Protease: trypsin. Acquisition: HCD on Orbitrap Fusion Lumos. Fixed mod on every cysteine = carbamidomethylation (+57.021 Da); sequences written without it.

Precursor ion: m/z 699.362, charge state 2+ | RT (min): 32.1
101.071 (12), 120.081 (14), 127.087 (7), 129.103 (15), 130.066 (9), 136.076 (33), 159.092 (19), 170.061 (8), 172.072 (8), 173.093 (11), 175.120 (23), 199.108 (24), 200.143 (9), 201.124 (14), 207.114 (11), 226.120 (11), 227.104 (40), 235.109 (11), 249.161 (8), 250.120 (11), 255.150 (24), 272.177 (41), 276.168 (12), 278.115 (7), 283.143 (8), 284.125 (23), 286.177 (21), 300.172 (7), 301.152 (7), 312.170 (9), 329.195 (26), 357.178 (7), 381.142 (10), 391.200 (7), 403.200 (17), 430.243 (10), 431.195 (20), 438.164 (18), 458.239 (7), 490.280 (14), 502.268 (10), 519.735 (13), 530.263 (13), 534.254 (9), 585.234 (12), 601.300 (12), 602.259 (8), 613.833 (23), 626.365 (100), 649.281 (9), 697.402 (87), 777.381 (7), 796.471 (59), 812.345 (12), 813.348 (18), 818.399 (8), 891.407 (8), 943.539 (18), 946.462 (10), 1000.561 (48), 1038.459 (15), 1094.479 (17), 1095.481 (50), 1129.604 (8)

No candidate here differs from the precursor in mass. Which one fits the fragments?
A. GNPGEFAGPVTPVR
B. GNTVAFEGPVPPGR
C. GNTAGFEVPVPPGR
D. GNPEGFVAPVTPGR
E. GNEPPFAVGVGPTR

Selected: D, GNPEGFVAPVTPGR. Matching the b and y ions to the spectrum gives 7 for A, 4 for B, 4 for C, 12 for D and 6 for E.

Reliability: 0.99
Peak annotations: 175.120 [y1]; 329.195 [y3]; 430.243 [y4]; 626.365 [y6]; 697.402 [y7]; 796.471 [y8]; 943.539 [y9]; 1000.561 [y10]; 1129.604 [y11]; 613.833 [y12^2]; 172.072 [b2]; 602.259 [b6]; 312.170 [y3-NH3]; 381.142 [b4-NH3]; 438.164 [b5-NH3]; 585.234 [b6-NH3]; 199.108 [int TP]; 201.124 [int VT]; 227.104 [int PE]; 284.125 [int PEG]; 431.195 [int PEGF]; 530.263 [int PEGFV]; 601.300 [int PEGFVA]; 120.081 [imm F]